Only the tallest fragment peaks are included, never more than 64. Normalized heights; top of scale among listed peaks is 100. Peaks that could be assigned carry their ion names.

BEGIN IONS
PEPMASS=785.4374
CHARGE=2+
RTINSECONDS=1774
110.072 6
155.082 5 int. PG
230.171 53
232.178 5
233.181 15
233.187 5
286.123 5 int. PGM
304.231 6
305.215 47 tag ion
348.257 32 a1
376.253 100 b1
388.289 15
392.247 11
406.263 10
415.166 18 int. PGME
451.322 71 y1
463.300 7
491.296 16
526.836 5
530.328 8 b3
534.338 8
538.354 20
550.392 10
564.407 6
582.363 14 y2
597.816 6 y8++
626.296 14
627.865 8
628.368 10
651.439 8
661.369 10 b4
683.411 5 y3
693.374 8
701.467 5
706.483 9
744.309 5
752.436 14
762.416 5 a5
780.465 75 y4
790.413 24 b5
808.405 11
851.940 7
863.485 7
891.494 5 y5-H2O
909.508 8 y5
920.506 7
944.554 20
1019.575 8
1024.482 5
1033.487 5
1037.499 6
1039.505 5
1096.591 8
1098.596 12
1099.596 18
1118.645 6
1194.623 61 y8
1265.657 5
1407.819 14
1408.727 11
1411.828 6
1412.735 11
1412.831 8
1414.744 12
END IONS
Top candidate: [TMTpro]-APGMEPTMK[TMTpro]
Confidence: 0.99
Other contenders: none in contention
Modifications: a TMTpro tag on the N-terminus and a TMTpro tag on K9; Chemical formula: C56[13C]14H118N12[15N]4O19S2; Calculated monoisotopic mass: 1568.8552 Da; Matched intensity: 52%; Cleavages seen: 7 of 8; Protein match: CCR4-NOT transcription complex subunit 2 (Cnot2, Q8C5L3); Organism: Mus musculus; Measured neutral mass: 1568.860 Da; Stretches of unproven order: P2-G3

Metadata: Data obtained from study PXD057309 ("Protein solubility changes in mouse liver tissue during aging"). The sample was taken from Mus musculus. Recorded for this sample: run type: fraction series; material: liver; fraction: 40. The digestion used trypsin. The instrument was Orbitrap Exploris 480, and the fragmentation method was HCD.